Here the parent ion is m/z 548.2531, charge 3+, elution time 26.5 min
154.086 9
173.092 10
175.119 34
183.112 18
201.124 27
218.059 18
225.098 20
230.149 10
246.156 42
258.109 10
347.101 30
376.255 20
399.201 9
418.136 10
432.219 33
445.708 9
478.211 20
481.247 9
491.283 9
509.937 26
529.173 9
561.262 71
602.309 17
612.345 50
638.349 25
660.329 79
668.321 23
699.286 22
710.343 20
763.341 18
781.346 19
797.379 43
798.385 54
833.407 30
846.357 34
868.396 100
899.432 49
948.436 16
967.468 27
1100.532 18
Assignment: SC[Carbamidomethyl]SHAGVFHVEGEAR 99%
Modified residues: carbamidomethylation on C2 | Monoisotopic mass: 1641.7318 Da | Precursor mass error: +3.5 ppm | Backbone bonds with an ion: 7 of 14 | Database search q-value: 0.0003 | Taxon: Salmo salar | Precursor neutral mass: 1641.737 Da | Residues whose order the peaks leave open: S1-V7, G12-E13
Matched peaks: 175.12 (y1+); 246.16 (y2+); 258.11 (int GEA); 399.20 (y7++); 432.22 (y4+); 561.26 (y5+); 660.33 (y6+); 699.29 (b7+); 846.36 (b8+)

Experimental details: The sample comes from Salmo salar. Conditions of this sample: material: blood plasma. The digest was prepared with trypsin. For these measurements the instrument was Q Exactive.